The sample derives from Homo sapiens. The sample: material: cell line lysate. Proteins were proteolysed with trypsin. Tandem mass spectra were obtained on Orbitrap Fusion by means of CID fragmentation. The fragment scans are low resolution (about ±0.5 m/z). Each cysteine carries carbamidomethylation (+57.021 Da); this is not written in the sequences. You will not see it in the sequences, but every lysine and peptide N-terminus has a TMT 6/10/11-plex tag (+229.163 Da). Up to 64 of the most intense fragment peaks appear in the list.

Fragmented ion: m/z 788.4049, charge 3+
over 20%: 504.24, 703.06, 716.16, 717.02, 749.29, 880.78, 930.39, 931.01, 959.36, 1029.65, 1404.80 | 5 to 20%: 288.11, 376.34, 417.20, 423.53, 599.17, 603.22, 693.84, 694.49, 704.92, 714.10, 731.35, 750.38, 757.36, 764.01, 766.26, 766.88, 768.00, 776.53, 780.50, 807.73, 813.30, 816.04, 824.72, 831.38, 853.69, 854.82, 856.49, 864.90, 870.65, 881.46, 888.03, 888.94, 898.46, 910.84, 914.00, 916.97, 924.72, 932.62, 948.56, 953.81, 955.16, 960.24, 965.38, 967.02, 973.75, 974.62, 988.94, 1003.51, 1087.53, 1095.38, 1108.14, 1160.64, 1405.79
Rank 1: DDASMPLPFDLTDIVSELR
Conf.: near certain, 99%
Alternative assignments: none in contention
Modifications: only the fixed ones; Error: -0.0 ppm; Bonds covered: 12 of 18; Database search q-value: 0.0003; Source protein: Alpha-ketoglutarate-dependent dioxygenase FTO (FTO, Q9C0B1); Protein positions: 479-497; Measured neutral mass: 2362.193 Da
Assigned peaks:
ion	m/z
y12^2	703.06
b15^2	930.39
b7	959.36
b5	749.29
y4	504.24
b14^2	880.78
b17-H2O^2	1029.65
y12	1404.80
b11^2 or y6	716.16
y7	831.38
b7+i	960.24
b12^2	766.88
y10	1160.64
y5	603.22
b13^2	824.72
b5-H2O	731.35
b18^2	1095.38
y2	288.11
y3	417.20
y8	932.62
b5+i	750.38
y12+i	1405.79
y7-H2O	813.30
y16^2	916.97
y14^2	807.73